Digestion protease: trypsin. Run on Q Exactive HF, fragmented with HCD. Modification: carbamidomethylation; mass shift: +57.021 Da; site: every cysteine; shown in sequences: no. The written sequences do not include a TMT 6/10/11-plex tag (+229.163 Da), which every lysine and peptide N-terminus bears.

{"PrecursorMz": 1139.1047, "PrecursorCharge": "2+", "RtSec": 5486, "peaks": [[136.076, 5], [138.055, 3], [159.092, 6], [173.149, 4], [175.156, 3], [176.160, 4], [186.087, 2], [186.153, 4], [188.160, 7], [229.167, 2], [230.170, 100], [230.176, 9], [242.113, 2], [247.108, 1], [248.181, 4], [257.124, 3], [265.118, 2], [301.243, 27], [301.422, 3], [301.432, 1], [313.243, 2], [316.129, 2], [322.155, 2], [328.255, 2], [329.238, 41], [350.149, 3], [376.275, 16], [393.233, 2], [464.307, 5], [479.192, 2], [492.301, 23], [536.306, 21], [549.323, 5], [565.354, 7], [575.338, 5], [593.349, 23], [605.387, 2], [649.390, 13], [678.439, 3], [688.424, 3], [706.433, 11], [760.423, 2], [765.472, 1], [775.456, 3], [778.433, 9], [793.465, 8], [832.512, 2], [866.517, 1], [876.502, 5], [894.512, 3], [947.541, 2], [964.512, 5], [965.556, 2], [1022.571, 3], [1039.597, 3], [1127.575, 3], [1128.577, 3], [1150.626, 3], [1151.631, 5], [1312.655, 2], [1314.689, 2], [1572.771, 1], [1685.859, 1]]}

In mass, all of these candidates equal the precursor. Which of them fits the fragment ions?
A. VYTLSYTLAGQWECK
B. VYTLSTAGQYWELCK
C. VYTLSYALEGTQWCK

VYTLSTAGQYWELCK (B). Ion types: b and y; matched: 7 for A, 16 for B and 7 for C.

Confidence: 99%
Peak identities:
m/z 376.275: y1 +K
m/z 536.306: y2 +C
m/z 649.390: y3 +L
m/z 778.433: y4 +E
m/z 964.512: y5 +W
m/z 1127.575: y6 +Y
m/z 1312.655: y8 +GQ
m/z 329.238: b1 +V
m/z 492.301: b2 +Y
m/z 593.349: b3 +T
m/z 706.433: b4 +L
m/z 793.465: b5 +S
m/z 894.512: b6 +T
m/z 965.556: b7 +A
m/z 1022.571: b8 +G
m/z 1150.626: b9 +Q
m/z 760.423: y4-H2O
m/z 575.338: b3-H2O
m/z 688.424: b4-H2O
m/z 775.456: b5-H2O
m/z 876.502: b6-H2O
m/z 947.541: b7-H2O
m/z 301.243: a1
m/z 464.307: a2
m/z 565.354: a3
m/z 678.439: a4
m/z 765.472: a5
m/z 866.517: a6
m/z 186.087: int GQ
m/z 247.108: int YT-H2O
m/z 257.124: int AGQ
m/z 265.118: int YT
m/z 316.129: int WE
m/z 322.155: int YW-CO
m/z 350.149: int YW
m/z 479.192: int YWE
m/z 136.076: immonium Y
m/z 159.092: immonium W
m/z 230.170: whole tag
m/z 1128.577: y6 M+1
m/z 1151.631: b9 M+1